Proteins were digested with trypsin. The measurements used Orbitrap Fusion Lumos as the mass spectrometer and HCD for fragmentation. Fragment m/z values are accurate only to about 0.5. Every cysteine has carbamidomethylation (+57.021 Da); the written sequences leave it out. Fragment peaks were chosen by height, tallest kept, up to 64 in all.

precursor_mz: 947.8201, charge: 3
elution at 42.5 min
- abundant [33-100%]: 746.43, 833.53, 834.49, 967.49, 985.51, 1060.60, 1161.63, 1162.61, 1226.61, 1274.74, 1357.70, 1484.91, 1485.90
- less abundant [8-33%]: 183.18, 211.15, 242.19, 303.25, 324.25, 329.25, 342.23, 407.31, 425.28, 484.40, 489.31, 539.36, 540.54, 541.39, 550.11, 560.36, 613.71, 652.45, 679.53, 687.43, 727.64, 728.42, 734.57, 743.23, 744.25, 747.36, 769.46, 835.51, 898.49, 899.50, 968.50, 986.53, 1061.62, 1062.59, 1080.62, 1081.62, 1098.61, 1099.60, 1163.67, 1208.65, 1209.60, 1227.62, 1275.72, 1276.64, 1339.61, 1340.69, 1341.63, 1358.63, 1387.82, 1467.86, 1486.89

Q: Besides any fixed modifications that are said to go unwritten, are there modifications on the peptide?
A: No, nothing to report.

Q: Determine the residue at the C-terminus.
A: Lysine [K].

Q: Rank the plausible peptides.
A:
- LAGLGQNDESLQMPIITNISGEAWGVK, 99%

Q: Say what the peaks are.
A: 303.25: y3+ | 489.31: y4+ | 560.36: y5+ | 746.43: y7+ | 833.53: y8+ | 1060.60: y10+ | 1161.63: y11+ | 1274.74: y12+ | 1387.82: y13+ | 1484.91: y14+ | 743.23: y14++ | 242.19: b3+ | 769.46: b8+ | 898.49: b9+ | 985.51: b10+ | 1098.61: b11+ | 1226.61: b12+ | 1357.70: b13+ | 679.53: b13++ | 1467.86: y14-NH3+ | 967.49: b10-H2O+ | 1080.62: b11-H2O+ | 1208.65: b12-H2O+ | 1209.60: b12-NH3+ | 1340.69: b13-NH3+ | 747.36: y7+ 13C | 834.49: y8+ 13C | 899.50: b9+ 13C | 986.53: b10+ 13C | 1061.62: y10+ 13C | 1099.60: b11+ 13C | 1162.61: y11+ 13C | 1227.62: b12+ 13C | 1275.72: y12+ 13C | 1341.63: b13-NH3+ 13C | 1358.63: b13+ 13C | 1485.90: y14+ 13C